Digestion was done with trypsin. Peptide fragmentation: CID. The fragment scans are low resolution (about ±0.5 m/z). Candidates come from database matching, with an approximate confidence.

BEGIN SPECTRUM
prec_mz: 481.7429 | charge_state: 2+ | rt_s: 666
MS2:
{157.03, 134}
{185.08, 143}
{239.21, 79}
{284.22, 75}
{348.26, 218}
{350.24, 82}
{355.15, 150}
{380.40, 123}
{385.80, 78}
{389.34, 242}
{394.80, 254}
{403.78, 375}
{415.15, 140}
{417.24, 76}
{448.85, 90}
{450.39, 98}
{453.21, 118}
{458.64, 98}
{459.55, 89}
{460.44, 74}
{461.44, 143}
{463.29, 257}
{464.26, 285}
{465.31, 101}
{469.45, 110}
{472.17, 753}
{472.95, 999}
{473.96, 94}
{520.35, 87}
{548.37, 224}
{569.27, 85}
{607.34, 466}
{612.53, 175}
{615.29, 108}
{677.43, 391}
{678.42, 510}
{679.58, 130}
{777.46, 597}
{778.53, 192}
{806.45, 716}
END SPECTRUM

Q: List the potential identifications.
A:
1. GVEESINSK (confidence 99%)

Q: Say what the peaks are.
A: 348.26: y3; 461.44: y4; 548.37: y5; 677.43: y6; 806.45: y7; 403.78: y7^2+; 453.21: y8^2+; 157.03: b2; 415.15: b4; 615.29: b6; 472.95: precursor-18^2+

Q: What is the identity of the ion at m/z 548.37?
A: The identity of the m/z 548.37 peak is y5: the last 5 residues (SINSK), charge 1+.

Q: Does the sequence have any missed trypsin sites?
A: Zero missed sites.